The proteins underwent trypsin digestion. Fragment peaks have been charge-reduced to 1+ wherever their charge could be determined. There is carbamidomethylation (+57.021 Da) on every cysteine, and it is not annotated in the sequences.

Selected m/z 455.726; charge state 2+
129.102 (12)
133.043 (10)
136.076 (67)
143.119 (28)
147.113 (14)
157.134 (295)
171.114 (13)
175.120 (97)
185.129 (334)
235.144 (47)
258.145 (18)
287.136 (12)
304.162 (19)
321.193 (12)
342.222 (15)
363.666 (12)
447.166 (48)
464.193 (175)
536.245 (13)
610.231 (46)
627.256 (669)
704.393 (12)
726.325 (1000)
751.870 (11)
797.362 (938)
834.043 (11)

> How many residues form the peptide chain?
It has 7 residues.

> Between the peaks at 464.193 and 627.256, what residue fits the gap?
A difference of 163.063 is observed; it matches tyrosine (Y), residue mass 163.063.

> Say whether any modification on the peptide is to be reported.
None to report.

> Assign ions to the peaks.
imm. C(cam)	133.04
imm. Y	136.08
int. AV-CO	143.12
a2	157.13
int. AV	171.11
y1	175.12
b2	185.13
y2-NH3	287.14
y2	304.16
y5 2+	363.67
y3-NH3	447.17
y3	464.19
y4-NH3	610.23
y4	627.26
y5	726.33
y6	797.36

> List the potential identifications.
IAVYCER
Probability correct: 99%

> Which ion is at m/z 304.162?
The signal at m/z 304.162 is annotated y2: the last 2 residues (ER), charge 1+.

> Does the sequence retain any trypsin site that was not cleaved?
No site was missed.

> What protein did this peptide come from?
Glyceraldehyde-3-phosphate dehydrogenase (LOC113509001, A0A2H4WW83, Trichoplusia ni), residues 71 to 77.